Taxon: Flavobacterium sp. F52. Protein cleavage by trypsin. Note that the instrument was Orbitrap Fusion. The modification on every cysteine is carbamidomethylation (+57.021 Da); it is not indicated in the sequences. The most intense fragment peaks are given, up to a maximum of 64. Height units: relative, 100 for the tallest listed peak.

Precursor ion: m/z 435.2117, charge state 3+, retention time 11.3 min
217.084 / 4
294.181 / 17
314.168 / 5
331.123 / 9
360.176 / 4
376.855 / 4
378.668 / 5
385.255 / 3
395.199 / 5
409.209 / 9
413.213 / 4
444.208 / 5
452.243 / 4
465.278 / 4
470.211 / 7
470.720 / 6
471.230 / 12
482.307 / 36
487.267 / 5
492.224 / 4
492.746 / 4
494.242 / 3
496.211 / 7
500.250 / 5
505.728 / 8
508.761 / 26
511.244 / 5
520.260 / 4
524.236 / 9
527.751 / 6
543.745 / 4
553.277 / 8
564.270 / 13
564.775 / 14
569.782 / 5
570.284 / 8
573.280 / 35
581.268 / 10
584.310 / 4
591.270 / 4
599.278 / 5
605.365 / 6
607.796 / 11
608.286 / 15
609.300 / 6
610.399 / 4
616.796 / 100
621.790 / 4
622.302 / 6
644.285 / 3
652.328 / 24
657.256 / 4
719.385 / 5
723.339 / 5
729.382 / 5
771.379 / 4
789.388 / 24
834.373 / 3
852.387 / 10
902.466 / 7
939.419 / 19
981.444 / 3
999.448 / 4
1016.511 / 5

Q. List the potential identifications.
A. ASENLHKDDFK, 99%

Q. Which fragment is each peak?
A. 294.18 (y2); 409.21 (y3); 524.24 (y4); 652.33 (y5); 789.39 (y6); 395.20 (y6++); 902.47 (y7); 1016.51 (y8); 508.76 (y8++); 573.28 (y9++); 616.80 (y10++); 505.73 (b9++); 771.38 (y6-H2O); 500.25 (y8-NH3++); 564.27 (y9-H2O++); 564.78 (y9-NH3++); 607.80 (y10-H2O++); 608.29 (y10-NH3++); 331.12 (internal-SEN); 444.21 (internal-SENL); 496.21 (internal-HKDD)

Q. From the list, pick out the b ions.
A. b9.

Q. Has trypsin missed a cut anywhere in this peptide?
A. 1, on the C-terminal side of K7.

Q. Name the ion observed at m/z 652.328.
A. The m/z 652.328 peak is y5, meaning the last 5 residues (KDDFK), charge 1+.

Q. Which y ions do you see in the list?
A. y2, y3, y4, y5, y6, y7, y8, y9 and y10.